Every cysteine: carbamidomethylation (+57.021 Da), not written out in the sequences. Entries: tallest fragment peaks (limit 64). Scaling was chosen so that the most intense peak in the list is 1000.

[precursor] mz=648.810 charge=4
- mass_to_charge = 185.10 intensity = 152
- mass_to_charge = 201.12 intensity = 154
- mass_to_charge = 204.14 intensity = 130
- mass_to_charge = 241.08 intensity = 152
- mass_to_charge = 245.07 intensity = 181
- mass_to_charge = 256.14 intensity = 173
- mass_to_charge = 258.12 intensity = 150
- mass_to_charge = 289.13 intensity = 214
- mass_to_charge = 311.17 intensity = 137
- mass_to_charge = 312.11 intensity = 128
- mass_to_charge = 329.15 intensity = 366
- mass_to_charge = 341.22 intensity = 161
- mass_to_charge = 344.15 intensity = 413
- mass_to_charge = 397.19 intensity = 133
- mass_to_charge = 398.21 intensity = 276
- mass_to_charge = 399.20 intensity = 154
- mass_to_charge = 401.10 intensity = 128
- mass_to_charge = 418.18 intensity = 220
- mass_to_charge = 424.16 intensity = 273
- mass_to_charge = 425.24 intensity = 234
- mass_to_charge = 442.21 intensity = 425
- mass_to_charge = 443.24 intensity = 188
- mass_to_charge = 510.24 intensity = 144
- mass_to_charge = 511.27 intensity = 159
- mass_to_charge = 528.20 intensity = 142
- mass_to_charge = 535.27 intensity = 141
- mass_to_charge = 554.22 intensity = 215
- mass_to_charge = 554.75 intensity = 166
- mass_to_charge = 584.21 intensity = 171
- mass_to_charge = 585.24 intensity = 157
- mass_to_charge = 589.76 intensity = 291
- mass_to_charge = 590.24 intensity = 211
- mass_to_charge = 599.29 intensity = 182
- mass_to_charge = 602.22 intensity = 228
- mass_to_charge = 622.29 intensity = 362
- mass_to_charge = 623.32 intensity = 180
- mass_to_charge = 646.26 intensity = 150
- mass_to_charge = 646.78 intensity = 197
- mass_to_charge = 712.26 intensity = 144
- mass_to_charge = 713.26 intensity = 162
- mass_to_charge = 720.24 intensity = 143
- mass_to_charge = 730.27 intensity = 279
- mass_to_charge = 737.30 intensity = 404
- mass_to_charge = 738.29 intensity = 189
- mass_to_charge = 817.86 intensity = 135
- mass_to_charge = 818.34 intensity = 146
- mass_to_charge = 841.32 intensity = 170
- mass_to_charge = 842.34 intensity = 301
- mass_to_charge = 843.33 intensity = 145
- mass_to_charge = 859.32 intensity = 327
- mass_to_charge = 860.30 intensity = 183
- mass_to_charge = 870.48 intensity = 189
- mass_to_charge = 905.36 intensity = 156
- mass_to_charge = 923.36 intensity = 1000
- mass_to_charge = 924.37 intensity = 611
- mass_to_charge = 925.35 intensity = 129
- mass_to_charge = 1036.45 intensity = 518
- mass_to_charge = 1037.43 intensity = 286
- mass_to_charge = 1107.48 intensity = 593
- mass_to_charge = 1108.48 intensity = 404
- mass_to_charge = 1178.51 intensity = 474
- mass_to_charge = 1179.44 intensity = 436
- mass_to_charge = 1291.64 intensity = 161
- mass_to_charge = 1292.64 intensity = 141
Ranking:
* QAEICQEVEDVLAAIWDSHGHGK - high, 99%
Mods: only the fixed ones | Molecular formula: C111H170N32O38S | Bond coverage: 17 of 22 | Species: Trichodesmium erythraeum | Residues the ladder does not order: Q1-E3, E9-V11, G22-K23
Fragment assignments: y2 (204.14) | b3-H2O (311.17) | b3 (329.15) | y3 (341.22) | y4 (398.21) | b4-H2O (424.16) | b4 (442.21) | y5 (535.27) | y10 2+ (554.22) | b5-H2O (584.21) | y11 2+ (589.76) | b5 (602.22) | y6 (622.29) | y6 M+1 (623.32) | y12 2+ (646.78) | b6-H2O (712.26) | b6-NH3 (713.26) | y7-NH3 (720.24) | b6 (730.27) | y7 (737.30) | y7 M+1 (738.29) | y15 2+ (818.34) | b7-H2O (841.32) | b7-NH3 (842.34) | b7-NH3 M+1 (843.33) | b7 (859.32) | b7 M+1 (860.30) | y8-H2O (905.36) | y8 (923.36) | y8 M+1 (924.37) | y9 (1036.45) | y9 M+1 (1037.43) | y10 (1107.48) | y10 M+1 (1108.48) | y11 (1178.51) | y11 M+1 (1179.44) | y12 (1291.64) | y12 M+1 (1292.64)

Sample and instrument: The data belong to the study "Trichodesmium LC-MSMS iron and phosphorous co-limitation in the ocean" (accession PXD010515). The sample was obtained from Trichodesmium erythraeum IMS101. Proteins extracted, embedded in polyacrylamide tube gel, reduced, alkylated, trypsin digested, peptides extracted; label-free LC-MS/MS on Orbitrap Fusion. Conditions of this sample: strain: IMS101. The sample was digested using trypsin. These spectra were measured on Orbitrap Fusion. Fragment tolerance: 0.5 m/z.